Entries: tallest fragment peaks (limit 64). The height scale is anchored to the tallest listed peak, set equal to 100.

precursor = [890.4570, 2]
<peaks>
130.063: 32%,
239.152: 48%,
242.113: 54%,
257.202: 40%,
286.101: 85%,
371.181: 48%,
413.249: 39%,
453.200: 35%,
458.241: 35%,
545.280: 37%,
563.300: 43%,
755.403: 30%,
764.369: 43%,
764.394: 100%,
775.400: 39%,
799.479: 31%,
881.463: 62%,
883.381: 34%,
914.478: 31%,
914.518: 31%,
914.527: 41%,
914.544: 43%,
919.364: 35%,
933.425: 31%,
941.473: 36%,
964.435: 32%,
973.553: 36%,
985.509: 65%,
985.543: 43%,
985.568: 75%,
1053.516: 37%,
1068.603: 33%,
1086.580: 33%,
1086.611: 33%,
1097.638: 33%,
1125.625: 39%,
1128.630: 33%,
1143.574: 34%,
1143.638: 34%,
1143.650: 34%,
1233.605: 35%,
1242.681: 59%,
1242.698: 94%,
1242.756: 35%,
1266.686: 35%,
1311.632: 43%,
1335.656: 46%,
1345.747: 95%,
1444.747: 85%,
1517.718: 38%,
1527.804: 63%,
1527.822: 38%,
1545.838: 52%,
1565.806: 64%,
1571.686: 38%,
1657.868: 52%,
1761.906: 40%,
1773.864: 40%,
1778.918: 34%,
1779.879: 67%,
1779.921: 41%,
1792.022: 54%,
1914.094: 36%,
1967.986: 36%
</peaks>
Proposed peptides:
1) SPGFGVKQIATGVSDTIC (confidence 99%)
Elemental formula: C77H126N20O26S; Calculated monoisotopic mass: 1778.8873 Da; Precursor mass error: +6.8 ppm; Bonds covered: 9 of 17; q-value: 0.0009; Species: Homo sapiens; Precursor neutral mass: 1778.899 Da; Residues whose order the peaks leave open: S1-G3, F4-V6, K7-I9, S14-D15, I17-C18
Interpreted peaks:
242.11: b3
371.18: b4-H2O
413.25: internal-GVKQ
458.24: internal-PGFGV
545.28: b6
563.30: b12-H2O²⁺
764.39: b16-H2O²⁺
881.46: precursor-H2O²⁺
914.52: b9
985.54: b10
1068.60: b11-H2O
1086.58: b11
1125.63: b12-H2O
1143.64: b12
1242.68: b13
1444.75: b15
1527.80: b16-H2O
1545.84: b16
1779.88: precursor

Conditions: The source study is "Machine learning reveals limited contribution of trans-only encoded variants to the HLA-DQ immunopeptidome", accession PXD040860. The biological material was derived from Homo sapiens. Sample details: run type: fraction series; strain: IHW09063; material: HLA-homozygous B lymphoblastoid cells; medium: RPMI with 15% fetal bovine serum and sodium pyruvate; extract: HLA-DQ-bound peptides (SPVL3 antibody affinity eluate); fraction: RP-HPLC fraction 23. No digest: the peptides were measured without adding a protease. Spectra were acquired on TripleTOF 5600.